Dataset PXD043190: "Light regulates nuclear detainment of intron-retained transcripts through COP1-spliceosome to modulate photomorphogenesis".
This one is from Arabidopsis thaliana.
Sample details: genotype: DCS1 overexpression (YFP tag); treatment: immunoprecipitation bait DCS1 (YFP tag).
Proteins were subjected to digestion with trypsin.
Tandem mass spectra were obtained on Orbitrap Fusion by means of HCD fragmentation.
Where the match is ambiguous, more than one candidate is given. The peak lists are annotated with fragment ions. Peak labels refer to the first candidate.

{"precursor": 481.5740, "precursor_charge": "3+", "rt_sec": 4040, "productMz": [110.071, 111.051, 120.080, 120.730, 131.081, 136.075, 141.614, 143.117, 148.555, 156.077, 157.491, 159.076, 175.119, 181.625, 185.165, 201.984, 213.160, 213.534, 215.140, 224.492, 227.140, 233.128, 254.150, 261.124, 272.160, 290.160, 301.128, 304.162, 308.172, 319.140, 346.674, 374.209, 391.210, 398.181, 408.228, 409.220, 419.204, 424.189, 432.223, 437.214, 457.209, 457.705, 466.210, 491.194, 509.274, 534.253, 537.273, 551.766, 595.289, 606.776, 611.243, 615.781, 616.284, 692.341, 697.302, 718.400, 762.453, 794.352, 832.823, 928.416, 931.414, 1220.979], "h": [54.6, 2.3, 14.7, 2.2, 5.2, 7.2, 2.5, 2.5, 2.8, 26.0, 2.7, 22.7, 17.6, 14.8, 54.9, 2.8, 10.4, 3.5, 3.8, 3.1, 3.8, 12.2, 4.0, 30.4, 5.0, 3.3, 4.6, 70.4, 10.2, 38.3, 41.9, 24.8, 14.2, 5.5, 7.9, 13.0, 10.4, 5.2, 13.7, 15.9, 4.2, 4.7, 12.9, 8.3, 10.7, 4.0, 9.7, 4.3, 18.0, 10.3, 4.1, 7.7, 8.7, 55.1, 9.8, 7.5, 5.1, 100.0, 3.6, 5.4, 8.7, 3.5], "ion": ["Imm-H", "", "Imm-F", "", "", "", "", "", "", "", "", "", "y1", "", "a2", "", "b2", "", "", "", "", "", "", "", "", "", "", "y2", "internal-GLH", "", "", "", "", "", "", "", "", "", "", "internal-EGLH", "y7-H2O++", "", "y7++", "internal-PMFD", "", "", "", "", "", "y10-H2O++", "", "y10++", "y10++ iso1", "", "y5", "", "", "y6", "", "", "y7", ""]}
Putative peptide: VIEGLHPMFDER
How sure: firm
Close rivals: none close
Modified residues: none; Elemental formula: C64H99N17O19S; Precursor error: -1.5 ppm; Intensity explained: 47%; Source protein: Phosphoribulokinase, chloroplastic (At1g32060, P25697); Position in protein: 168-179; Protein's organism: Arabidopsis thaliana